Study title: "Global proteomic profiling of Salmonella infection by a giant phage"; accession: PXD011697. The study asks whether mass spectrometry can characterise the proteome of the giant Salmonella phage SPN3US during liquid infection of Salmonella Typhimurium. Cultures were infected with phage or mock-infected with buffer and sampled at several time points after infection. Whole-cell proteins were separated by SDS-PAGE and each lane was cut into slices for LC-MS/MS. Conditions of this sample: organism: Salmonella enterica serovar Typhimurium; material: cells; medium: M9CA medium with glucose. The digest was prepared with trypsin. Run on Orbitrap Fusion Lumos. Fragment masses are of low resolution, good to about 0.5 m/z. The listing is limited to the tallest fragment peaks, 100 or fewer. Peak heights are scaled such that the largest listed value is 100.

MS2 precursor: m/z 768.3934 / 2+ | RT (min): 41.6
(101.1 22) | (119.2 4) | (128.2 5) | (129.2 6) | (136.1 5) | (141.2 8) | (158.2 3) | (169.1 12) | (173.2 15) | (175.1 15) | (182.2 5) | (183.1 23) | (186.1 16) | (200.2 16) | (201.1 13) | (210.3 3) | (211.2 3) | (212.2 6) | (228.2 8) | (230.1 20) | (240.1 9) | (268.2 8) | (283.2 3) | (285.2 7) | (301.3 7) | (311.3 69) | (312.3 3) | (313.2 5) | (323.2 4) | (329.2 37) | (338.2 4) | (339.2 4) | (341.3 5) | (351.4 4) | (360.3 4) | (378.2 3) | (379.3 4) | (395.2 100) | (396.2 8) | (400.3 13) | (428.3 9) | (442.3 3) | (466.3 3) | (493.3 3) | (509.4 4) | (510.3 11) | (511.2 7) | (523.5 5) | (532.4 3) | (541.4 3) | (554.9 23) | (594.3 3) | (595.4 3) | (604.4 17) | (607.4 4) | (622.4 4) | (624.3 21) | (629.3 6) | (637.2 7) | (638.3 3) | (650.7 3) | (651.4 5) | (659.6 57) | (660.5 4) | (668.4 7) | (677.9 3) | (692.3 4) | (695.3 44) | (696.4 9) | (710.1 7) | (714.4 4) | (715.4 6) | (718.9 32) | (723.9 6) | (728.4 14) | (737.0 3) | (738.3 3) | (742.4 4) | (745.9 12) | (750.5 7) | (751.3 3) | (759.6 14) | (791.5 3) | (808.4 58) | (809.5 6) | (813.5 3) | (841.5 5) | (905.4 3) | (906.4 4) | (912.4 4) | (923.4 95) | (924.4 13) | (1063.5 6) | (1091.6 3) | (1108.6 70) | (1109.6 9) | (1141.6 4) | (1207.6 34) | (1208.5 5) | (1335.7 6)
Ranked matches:
1. VTQVK[Carbamidomethyl]DLANDGYR: 0.90
Formula: C65H106N20O23
Monoisotopic mass: 1534.7740 Da
Precursor mass error: -1.1 ppm
Cleavages seen: 12 of 12
Precursor neutral mass: 1534.772 Da
Residues the ladder does not order: none
Peak labels: 136.1 immonium Y | 173.2 a2 | 175.1 y1 | 183.1 b2-18 | 201.1 b2 | 301.3 a3 | 311.3 b3-18 | 329.2 b3 | 338.2 y2 | 378.2 y3-17 | 395.2 y3 | 396.2 y3+i | 400.3 a4 | 428.3 b4 | 493.3 y4-17 | 510.3 y4 | 554.9 y9^2 | 595.4 b5-18 | 604.4 y10^2 | 624.3 y5 | 668.4 y11^2 | 695.3 y6 | 696.4 y6+i | 718.9 y12^2 | 728.4 b6 | 759.6 precursor-18^2 | 808.4 y7 | 809.5 y7+i | 813.5 a7 | 841.5 b7 | 905.4 y8-18 | 906.4 y8-17 | 912.4 b8 | 923.4 y8 | 924.4 y8+i | 1091.6 y9-17 | 1108.6 y9 | 1109.6 y9+i | 1141.6 b10 | 1207.6 y10 | 1208.5 y10+i | 1335.7 y11